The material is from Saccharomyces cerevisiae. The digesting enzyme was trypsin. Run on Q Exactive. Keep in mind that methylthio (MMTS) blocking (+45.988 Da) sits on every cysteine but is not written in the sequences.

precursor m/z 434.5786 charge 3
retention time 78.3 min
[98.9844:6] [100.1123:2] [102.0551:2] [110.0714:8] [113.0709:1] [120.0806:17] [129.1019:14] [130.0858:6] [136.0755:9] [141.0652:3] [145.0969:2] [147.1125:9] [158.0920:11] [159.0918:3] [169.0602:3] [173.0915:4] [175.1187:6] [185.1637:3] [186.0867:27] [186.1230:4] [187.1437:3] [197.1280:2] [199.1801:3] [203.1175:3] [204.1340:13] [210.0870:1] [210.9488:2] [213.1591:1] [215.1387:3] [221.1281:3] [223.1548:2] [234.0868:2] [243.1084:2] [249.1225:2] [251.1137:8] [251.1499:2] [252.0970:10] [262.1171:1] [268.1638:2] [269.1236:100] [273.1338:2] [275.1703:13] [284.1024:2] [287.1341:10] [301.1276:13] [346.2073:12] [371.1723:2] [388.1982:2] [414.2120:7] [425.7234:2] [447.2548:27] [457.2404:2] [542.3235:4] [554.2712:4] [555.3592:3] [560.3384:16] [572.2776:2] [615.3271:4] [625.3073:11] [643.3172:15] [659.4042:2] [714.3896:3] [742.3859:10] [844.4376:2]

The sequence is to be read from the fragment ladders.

The 3+ precursor ion, m/z 434.5786, has neutral mass 1300.714 Da.

y series, read from the C-terminus, starting from water plus a proton (19.018):
y1 147.1125: +128.0947 = K
y2 204.1340: +57.0215 = G
y3 275.1703: +71.0363 = A
y4 346.2073: +71.0370 = A
y5 447.2548: +101.0475 = T
y6 560.3384: +113.0836 = L/I
y7 659.4042: +99.0658 = V
Beyond the last y ion, up to the whole peptide (MH+): 642.32 = a gap, left open

Beginning at a proton (1.007), read the b ions from the N-terminus:
b2 301.1276: +300.1203 = maybe H + Y, or N + W; order not shown
b3 414.2120: +113.0844 = L/I
b5 572.2776: +158.0656 = maybe A + S, or G + T; order not shown
b6 643.3172: +71.0396 = A
b7 742.3859: +99.0687 = V

These steps get as far as <gap 300.1203>L<gap 158.0656>AVLTAAGK, leaving the gaps open. Read L as L or I.

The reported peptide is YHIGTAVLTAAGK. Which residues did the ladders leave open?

The gap of 300.1203 is YH, calculated 300.122.
The gap of 158.0656 is GT, calculated 158.069.
Total: 1300.714 Da calculated, 1300.714 Da from the precursor.

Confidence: 0.99
Fragment assignments:
110.0714,Imm-H
129.1019,y1-H2O
130.0858,y1-NH3
136.0755,Imm-Y
147.1125,y1
186.1230,y2-H2O
204.1340,y2
273.1338,a2
275.1703,y3
301.1276,b2
346.2073,y4
414.2120,b3
447.2548,y5
542.3235,y6-H2O
554.2712,b5-H2O
560.3384,y6
572.2776,b5
615.3271,a6
625.3073,b6-H2O
643.3172,b6
659.4042,y7
714.3896,a7
742.3859,b7